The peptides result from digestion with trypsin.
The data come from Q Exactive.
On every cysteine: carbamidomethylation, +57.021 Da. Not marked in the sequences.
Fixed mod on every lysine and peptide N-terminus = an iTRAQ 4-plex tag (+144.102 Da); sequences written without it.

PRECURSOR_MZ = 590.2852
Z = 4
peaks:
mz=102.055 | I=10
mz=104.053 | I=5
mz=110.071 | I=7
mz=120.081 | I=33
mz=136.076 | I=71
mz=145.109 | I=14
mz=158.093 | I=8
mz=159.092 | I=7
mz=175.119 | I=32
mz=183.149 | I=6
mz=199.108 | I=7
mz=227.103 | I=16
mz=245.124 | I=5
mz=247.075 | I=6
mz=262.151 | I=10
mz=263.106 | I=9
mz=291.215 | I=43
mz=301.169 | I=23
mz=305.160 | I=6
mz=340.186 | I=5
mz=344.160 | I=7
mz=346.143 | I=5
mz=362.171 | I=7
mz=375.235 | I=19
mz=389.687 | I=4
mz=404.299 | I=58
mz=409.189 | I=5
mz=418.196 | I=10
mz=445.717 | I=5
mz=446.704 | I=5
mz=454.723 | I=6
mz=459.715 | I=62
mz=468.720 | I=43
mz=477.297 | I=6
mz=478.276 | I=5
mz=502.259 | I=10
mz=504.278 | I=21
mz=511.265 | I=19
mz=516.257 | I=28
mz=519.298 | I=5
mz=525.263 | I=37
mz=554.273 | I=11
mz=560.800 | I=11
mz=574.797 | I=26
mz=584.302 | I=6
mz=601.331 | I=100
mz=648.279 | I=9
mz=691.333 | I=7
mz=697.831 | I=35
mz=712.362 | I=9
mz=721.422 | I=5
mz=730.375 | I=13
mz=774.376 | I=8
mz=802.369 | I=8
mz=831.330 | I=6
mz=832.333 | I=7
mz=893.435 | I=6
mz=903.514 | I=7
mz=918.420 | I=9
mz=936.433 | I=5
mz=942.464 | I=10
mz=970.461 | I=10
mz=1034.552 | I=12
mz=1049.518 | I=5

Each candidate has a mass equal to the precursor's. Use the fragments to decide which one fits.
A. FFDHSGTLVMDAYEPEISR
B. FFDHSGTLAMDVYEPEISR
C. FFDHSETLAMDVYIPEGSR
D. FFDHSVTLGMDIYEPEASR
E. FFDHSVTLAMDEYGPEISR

A.

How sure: very high
Fragment annotation:
m/z 601.331: y5
m/z 136.076: imm(Y)
m/z 459.715: b7-H2O++
m/z 468.720: b7++
m/z 525.263: b8++
m/z 697.831: b11++
m/z 120.081: imm(F)
m/z 175.119: y1
m/z 516.257: b8-H2O++
m/z 574.797: b9++
m/z 301.169: y5++
m/z 504.278: y4
m/z 375.235: y3
m/z 227.103: internal EP
m/z 145.109: intact tag
m/z 730.375: y6
m/z 554.273: b3
m/z 262.151: y2
m/z 102.055: imm(E)
m/z 418.196: b6++
m/z 712.362: y6-H2O
m/z 918.420: b7-H2O
m/z 158.093: y1-NH3
m/z 199.108: internal EP-CO
m/z 110.071: imm(H)
m/z 691.333: b4
m/z 247.075: internal MD
m/z 893.435: y7
m/z 584.302: y5-NH3
m/z 1049.518: b8
m/z 104.053: imm(M)
m/z 936.433: b7
m/z 245.124: y2-NH3
m/z 346.143: internal VMD
m/z 409.189: b6-H2O++
m/z 340.186: internal PEI
m/z 389.687: b5++